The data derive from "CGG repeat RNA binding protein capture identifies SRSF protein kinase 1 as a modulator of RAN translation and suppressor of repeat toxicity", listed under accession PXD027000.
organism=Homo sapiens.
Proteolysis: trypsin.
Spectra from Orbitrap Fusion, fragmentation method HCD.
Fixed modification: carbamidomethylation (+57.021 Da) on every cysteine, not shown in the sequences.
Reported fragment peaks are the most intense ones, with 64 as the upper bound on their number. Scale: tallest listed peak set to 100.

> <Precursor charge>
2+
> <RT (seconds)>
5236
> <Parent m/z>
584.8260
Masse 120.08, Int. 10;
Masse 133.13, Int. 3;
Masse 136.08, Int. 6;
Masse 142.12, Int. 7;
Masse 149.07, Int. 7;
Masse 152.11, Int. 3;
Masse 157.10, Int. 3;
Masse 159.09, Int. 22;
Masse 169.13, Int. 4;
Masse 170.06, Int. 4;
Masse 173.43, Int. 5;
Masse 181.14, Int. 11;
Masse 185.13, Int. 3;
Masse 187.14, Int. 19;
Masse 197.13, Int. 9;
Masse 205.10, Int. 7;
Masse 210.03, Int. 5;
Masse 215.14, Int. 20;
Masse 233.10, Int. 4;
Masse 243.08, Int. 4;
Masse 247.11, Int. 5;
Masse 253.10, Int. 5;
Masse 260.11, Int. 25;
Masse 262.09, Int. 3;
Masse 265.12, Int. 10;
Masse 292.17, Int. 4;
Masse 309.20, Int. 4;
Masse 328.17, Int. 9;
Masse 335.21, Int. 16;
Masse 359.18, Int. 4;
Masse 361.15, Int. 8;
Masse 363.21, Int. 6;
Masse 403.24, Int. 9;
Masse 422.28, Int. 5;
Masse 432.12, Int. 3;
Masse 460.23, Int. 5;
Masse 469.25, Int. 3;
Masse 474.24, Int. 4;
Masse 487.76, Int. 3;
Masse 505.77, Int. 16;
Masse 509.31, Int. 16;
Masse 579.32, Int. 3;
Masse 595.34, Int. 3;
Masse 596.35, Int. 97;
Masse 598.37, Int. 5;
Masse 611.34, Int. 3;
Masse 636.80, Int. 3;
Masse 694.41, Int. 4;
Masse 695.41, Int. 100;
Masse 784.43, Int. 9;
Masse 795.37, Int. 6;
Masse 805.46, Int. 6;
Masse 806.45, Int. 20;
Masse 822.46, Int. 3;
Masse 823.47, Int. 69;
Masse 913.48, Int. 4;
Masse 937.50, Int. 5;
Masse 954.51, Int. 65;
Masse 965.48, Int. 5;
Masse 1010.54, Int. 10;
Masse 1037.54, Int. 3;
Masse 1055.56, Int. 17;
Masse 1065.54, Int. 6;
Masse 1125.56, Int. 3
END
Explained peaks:
181.14: y(1) +R[Label:13C(6)]
309.20: y(2) +Q
422.28: y(3) +L
509.31: y(4) +S
596.35: y(5) +S
695.41: y(6) +V
823.47: y(7) +Q
954.51: y(8) +M
1055.56: y(9) +T
215.14: b(2) +LT
474.24: b(4) +MQ
292.17: y(2)-NH3
579.32: y(5)-NH3
805.46: y(7)-H2O
806.45: y(7)-NH3
937.50: y(8)-NH3
469.25: y(8)-NH3^2+
197.13: b(2)-H2O
328.17: b(3)-H2O
187.14: a(2)
205.10: internal-TM-CO
233.10: internal-TM
260.11: internal-MQ
359.18: internal-MQV
361.15: internal-TMQ
Ranked matches:
#1 LTMQVSSLQR[Label:13C(6)] - almost certain
Calculated mass: 1167.6377 Da | Precursor error: -0.2 ppm | Bonds covered: 9 of 9 | Protein match: Protein DEK (DEK, P35659) | Residues: 66-75